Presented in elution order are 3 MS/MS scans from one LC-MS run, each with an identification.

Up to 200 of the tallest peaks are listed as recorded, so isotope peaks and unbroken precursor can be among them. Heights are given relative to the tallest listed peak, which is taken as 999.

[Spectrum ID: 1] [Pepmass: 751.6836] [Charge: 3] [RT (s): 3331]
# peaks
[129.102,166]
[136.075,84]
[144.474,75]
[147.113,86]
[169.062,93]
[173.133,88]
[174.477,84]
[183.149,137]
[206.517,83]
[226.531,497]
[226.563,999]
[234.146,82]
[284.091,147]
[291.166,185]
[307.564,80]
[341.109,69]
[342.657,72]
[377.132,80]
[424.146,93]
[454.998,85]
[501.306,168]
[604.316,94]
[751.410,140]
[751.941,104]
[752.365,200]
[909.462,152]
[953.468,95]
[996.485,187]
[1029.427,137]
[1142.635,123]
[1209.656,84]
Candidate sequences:
  EGDGTDQSKEPLSM(+15.99)FNPIGSK, 0.90
Mods: oxidation on M14
Explained intensity: 25%
Protein match: Eukaryotic translation initiation factor 3 subunit I (TIF34, S8EPW0)
Labelled peaks:
| m/z | ion |
|---|---|
| 129.102 | y1-H2O |
| 147.113 | y1 |
| 169.062 | b2-H2O |
| 234.146 | y2 |
| 284.091 | b3-H2O |
| 291.166 | y3 |
| 341.109 | b4-H2O |
| 501.306 | y5 |
| 996.485 | y9 |

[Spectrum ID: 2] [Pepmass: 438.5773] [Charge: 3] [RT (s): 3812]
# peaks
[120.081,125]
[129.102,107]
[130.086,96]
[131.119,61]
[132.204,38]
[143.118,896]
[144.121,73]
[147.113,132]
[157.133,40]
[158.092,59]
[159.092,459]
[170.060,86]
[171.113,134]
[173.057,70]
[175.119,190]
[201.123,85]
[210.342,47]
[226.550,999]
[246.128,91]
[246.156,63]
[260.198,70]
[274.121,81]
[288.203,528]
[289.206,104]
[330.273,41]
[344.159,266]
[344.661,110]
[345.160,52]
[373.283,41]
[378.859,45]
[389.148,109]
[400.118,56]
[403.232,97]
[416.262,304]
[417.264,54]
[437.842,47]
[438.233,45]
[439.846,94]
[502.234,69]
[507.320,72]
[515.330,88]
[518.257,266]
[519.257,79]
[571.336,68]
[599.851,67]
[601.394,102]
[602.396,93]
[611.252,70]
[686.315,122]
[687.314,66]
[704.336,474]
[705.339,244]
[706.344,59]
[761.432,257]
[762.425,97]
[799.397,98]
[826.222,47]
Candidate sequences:
  DGELRDLVGLAR, 0.99
Mods: none
Explained intensity: 15%
Protein match: Aminotransferase class I/classII large domain-containing protein (FOMPIDRAFT_1125403, S8FL48)
Labelled peaks:
| m/z | ion |
|---|---|
| 158.092 | y1-NH3 |
| 173.057 | b2 |
| 175.119 | y1 |
| 246.156 | y2 |
| 416.262 | y4 |
| 417.264 | y4 13C |
| 515.330 | y5 |
| 571.336 | y10^2 |
| 599.851 | y11^2 |
| 686.315 | b6 |
| 687.314 | b6 13C |
| 799.397 | b7 |

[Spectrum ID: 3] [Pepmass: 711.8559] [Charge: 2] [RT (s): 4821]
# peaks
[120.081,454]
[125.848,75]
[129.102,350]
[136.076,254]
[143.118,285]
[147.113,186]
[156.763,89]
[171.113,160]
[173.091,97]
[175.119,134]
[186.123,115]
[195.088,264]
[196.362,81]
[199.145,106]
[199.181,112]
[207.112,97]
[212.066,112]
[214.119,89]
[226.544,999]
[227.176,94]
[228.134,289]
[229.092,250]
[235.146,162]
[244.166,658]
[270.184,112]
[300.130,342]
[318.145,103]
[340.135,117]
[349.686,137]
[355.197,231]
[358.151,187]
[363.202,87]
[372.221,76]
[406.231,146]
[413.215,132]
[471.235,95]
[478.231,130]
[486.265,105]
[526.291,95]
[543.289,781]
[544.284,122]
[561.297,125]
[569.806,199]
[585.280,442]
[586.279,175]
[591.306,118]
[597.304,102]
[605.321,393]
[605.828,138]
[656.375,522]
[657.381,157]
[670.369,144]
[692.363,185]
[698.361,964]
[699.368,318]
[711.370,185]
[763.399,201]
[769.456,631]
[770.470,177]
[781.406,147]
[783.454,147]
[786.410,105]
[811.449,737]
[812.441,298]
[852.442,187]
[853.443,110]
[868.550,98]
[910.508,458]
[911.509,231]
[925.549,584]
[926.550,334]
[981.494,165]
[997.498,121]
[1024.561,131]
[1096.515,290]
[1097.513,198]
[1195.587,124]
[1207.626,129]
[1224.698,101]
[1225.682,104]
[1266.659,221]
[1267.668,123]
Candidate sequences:
  INVDEAFC(+57.02)SLVR, 0.90
Mods: carbamidomethylation on C8
Explained intensity: 12%
Labelled peaks:
| m/z | ion |
|---|---|
| 120.081 | Imm-F |
| 175.119 | y1 |
| 228.134 | b2 |
| 763.399 | y6-H2O |
| 781.406 | y6 |
| 852.442 | y7 |
| 853.443 | y7 13C |
| 981.494 | y8 |
| 1096.515 | y9 |
| 1097.513 | y9 13C |
| 1195.587 | y10 |
Apparently also in the isolation window: HGYINLLVNNAGVLLGNQPK, charge 3, m/z 712.06; its peaks: y1 147.113, b2 195.088, y2 244.166, b3 358.151, b4 471.235, y5 543.289, b5 585.280, y6 656.375, b6 698.361, y7 769.456, b7 811.449, y9 925.549, b9 1024.561, b12 1266.659

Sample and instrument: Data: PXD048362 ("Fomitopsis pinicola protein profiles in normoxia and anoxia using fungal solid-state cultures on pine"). The sample comes from Fomitopsis pinicola. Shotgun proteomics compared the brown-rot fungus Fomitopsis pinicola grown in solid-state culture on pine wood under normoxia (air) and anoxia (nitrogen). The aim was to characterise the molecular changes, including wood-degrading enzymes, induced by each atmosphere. Protein cleavage by trypsin. Measured on Orbitrap Exploris 480.